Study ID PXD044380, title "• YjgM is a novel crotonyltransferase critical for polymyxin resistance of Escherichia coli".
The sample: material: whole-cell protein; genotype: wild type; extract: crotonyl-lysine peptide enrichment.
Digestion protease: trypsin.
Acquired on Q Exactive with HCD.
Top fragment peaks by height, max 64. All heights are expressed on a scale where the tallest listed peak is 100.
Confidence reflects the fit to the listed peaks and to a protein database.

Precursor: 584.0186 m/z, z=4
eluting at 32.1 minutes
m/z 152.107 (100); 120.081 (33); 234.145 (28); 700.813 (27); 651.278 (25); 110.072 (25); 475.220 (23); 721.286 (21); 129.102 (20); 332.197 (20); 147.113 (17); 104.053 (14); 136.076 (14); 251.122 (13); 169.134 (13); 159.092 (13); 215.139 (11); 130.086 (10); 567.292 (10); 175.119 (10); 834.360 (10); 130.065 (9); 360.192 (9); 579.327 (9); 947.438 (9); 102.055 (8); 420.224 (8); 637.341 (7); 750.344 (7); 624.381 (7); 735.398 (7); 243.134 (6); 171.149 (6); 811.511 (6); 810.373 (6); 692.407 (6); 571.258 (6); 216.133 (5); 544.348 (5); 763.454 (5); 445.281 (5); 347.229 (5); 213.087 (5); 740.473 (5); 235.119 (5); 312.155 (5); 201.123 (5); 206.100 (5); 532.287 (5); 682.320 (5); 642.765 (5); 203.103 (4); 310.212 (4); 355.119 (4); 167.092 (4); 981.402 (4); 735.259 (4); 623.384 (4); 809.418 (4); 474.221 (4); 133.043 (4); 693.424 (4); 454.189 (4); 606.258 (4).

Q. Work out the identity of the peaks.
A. y1 +K 147.113; y2 +S 234.145; y3 +W 420.224; y4 +F 567.292; y5 +D 682.320; y6 +Q 810.373; y7 +H 947.438; y7++ 474.221; y9++ +GH 571.258; y10++ +C[+57.0215] 651.278; y11++ +V 700.813; y12++ +V 750.344; b2 +K[+68.0262]Y 360.192; b3 +D 475.220; b4 +M 606.258; b5 +D 721.286; y1-H2O 129.102; y1-NH3 130.086; y2-H2O 216.133; y10-NH3++ 642.765; a1 169.134; a2 332.197; int. C[+57.0215]GH 355.119; int. VC[+57.0215]GH 454.189; immonium M 104.053; immonium H 110.072; immonium F 120.081; immonium C(cam) 133.043; immonium Y 136.076; immonium W 159.092

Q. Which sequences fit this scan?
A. K[+68.0262]YDMDLVVC[+57.0215]GHHQDFWSK (near certain)

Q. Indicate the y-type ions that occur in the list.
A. y1, y2, y3, y4, y5, y6, y7, y9, y10, y11 and y12.

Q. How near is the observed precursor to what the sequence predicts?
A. Computed m/z 584.0174, giving +2.0 ppm error.

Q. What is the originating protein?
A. Universal stress protein A (uspA, P0AED2), residues 101 to 118.

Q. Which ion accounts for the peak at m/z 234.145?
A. That's y2 at m/z 234.145, in other words the last 2 residues (SK), charge 1+.